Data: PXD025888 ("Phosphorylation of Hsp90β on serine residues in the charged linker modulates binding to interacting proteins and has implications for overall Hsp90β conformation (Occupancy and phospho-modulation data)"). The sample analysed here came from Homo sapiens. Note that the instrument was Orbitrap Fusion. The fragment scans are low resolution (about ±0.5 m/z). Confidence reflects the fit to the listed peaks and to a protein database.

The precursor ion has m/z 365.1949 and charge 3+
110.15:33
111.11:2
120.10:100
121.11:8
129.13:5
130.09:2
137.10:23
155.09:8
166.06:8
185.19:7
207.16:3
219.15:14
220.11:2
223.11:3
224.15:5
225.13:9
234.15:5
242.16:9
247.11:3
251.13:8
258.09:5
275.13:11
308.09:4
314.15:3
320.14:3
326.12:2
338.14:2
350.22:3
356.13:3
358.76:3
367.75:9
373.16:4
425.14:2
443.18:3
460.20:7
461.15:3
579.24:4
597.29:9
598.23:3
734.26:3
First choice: FVIHHSMSK(+8)
Confidence in the match: confident, 99%
Could also be: none found
Elemental formula: C43[13C]6H76N12[15N]2O12S
Theoretical neutral mass: 1092.5630 Da
Precursor mass error: -0.1 ppm
Bonds covered: 7 of 8
Stretches of unproven order: F1-V2
Assigned peaks:
y1: 155.09
y2: 242.16
y3: 373.16
y4: 460.20
y5: 597.29
y6: 734.26
y6 2+: 367.75
b2: 247.11
y1-H2O: 137.10
y2-H2O: 224.15
y2-NH3: 225.13
y3-NH3: 356.13
y4-NH3: 443.18
y5-H2O: 579.24
a2: 219.15
imm H: 110.15
imm F: 120.10
y5 13C: 598.23